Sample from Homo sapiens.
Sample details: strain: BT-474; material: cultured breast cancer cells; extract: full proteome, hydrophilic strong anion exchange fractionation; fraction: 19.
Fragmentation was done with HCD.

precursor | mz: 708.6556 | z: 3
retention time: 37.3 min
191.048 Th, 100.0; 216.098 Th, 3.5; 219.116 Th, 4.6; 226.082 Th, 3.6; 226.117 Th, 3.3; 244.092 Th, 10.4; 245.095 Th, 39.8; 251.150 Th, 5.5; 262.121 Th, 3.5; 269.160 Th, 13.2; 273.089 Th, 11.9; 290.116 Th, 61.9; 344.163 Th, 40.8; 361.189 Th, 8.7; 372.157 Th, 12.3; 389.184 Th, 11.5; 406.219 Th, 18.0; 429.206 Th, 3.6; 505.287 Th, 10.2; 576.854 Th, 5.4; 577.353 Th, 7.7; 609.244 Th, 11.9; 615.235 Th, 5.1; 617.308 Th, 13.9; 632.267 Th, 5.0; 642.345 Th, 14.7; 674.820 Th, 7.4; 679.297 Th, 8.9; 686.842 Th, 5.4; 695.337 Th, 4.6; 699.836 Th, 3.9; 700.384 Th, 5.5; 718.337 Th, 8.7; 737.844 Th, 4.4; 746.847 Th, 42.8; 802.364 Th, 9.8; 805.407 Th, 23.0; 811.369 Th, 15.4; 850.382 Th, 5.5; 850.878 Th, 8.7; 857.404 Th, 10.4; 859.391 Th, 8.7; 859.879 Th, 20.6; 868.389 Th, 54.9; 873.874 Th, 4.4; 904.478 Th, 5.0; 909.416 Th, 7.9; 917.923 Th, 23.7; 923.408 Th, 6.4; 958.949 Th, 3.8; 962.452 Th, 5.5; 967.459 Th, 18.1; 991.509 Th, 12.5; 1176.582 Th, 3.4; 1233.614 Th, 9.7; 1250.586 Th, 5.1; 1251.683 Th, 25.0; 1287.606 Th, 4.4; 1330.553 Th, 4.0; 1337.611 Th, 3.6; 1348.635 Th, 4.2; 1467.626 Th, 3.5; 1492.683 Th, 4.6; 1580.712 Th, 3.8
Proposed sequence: (+43.01)-M(+15.99)VVNEGSDGGQSVYHVHLH
Reliability: 99%
Molecular formula: C89H134N28O31S; Monoisotopic mass: 2122.9491 Da; Intensity explained: 69%; Protein match: Adenosine 5'-monophosphoramidase HINT1 (HINT1, P49773); Protein's organism: Homo sapiens
Ion assignments: b1 191.048; b2 290.116; y16²⁺ 868.389; y14²⁺ 746.847; y17²⁺ 917.923; y6 805.407; b16²⁺ 859.879; y18²⁺ 967.459; y3 406.219; y15²⁺ 811.369; y5 642.345; y11²⁺ 617.308; y2 269.160; y8 991.509; b3 389.184; int(NE) 244.092; y4 505.287; y15-H2O²⁺ 802.364; y11 1233.614; y16-H2O²⁺ 859.391; a3 361.189; y13²⁺ 718.337; y17-NH3²⁺ 909.416; y12²⁺ 674.820; y2-H2O 251.150; y7 904.478; b5 632.267; y14 1492.683; y14-H2O²⁺ 737.844; y12 1348.635; y18-NH3²⁺ 958.949; int(NE-H2O) 226.082; int(QS) 216.098; a2 262.121; y10 1176.582; b2-CH4SO 226.117